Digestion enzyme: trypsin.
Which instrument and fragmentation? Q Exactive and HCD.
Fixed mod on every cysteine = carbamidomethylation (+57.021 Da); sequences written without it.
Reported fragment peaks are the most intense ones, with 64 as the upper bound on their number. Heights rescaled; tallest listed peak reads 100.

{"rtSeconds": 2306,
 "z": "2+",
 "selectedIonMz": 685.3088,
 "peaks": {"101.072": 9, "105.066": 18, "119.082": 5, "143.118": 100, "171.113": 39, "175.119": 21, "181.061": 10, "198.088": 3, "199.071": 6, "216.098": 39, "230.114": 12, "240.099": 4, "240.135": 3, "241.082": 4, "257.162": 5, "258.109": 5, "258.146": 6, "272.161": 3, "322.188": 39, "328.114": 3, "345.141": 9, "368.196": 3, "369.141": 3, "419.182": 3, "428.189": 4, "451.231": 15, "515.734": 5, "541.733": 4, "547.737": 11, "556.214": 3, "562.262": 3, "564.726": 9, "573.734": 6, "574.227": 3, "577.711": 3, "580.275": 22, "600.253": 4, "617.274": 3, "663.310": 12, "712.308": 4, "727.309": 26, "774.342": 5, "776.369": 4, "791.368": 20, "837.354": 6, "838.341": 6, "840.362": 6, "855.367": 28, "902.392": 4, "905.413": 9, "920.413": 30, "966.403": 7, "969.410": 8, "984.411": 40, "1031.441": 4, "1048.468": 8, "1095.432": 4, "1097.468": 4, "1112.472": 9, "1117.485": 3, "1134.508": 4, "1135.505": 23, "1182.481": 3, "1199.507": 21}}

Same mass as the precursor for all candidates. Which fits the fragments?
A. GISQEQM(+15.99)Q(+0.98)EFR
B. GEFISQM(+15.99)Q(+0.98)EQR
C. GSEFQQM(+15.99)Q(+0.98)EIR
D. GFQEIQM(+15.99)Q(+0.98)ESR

Selected: A, GISQEQM(+15.99)Q(+0.98)EFR. A count of matched b and y ions gives 13 for A, 1 for B, 1 for C and 1 for D.

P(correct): 99%
Fragment assignments: 175.119 -> y1, 322.188 -> y2, 451.231 -> y3, 580.275 -> y4, 727.309 -> y5, 855.367 -> y6, 428.189 -> y6²⁺, 984.411 -> y7, 1112.472 -> y8, 1199.507 -> y9, 600.253 -> y9²⁺, 171.113 -> b2, 258.146 -> b3, 562.262 -> y4-H2O, 663.310 -> y5-CH4SO, 791.368 -> y6-CH4SO, 837.354 -> y6-H2O, 838.341 -> y6-NH3, 419.182 -> y6-H2O²⁺, 920.413 -> y7-CH4SO, 966.403 -> y7-H2O, 1048.468 -> y8-CH4SO, 547.737 -> y8-H2O²⁺, 1135.505 -> y9-CH4SO, 1182.481 -> y9-NH3, 240.135 -> b3-H2O, 368.196 -> b4-H2O, 143.118 -> a2, 198.088 -> internal SQ-H2O, 216.098 -> internal SQ, 230.114 -> internal QE-CO, 240.099 -> internal QE-H2O, 258.109 -> internal QE, 345.141 -> internal SQE, 101.072 -> imm. Q